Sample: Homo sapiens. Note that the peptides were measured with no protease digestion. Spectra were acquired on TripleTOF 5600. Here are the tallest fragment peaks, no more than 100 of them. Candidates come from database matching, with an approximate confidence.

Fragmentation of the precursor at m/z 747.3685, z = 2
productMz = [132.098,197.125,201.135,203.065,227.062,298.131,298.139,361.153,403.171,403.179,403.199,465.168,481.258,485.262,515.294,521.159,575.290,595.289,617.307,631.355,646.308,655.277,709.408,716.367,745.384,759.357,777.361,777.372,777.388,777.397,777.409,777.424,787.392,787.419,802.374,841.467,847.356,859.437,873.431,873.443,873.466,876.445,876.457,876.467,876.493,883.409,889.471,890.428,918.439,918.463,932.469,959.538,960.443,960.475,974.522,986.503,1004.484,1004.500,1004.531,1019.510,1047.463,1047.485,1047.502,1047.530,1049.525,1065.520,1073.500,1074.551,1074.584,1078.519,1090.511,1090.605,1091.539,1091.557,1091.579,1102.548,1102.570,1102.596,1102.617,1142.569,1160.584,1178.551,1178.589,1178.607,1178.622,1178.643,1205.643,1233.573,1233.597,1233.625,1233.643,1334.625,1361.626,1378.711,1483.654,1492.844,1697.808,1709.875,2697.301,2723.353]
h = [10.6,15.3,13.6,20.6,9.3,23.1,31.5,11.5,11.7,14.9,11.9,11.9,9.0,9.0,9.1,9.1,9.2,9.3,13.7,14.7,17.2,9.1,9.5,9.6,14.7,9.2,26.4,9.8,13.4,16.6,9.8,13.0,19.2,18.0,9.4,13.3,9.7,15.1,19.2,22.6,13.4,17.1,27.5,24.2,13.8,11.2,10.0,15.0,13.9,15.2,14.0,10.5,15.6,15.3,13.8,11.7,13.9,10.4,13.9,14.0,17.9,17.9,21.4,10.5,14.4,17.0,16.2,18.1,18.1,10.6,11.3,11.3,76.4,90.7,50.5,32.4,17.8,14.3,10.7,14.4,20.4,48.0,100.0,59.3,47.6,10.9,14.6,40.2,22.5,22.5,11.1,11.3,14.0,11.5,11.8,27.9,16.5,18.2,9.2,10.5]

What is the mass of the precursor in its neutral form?
1492.722 Da, the result of (m/z minus 1.00728) times 2.

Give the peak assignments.
132.098: y1 +L, 777.388: y6, 876.457: y7 +V, 1004.531: y8 +Q, 1091.557: y9 +S, 1178.589: y10 +S, 1378.711: y12 +SL, 203.065: b2 +DS, 403.179: b4 +LS, 873.443: b8, 974.522: b9 +T, 1102.548: b10 +Q, 1233.597: b11 +M, 617.307: b11 2+, 759.357: y6-H2O, 859.437: y7-NH3, 986.503: y8-H2O, 1073.500: y9-H2O, 1074.551: y9-NH3, 1160.584: y10-H2O, 1361.626: y12-NH3, 298.139: b3-H2O, 361.153: int(TQM)

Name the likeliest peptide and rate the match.
DSLSSQVRTQMEL
Confidence in the match: firm, 99%

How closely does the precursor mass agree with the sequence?
The mass error is +2.2 ppm, as the calculated m/z is 747.3669.

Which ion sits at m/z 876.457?
m/z 876.457 represents y7, namely the last 7 residues (VRTQMEL), charge 1+.

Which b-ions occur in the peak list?
b2, b4, b8, b9, b10 and b11.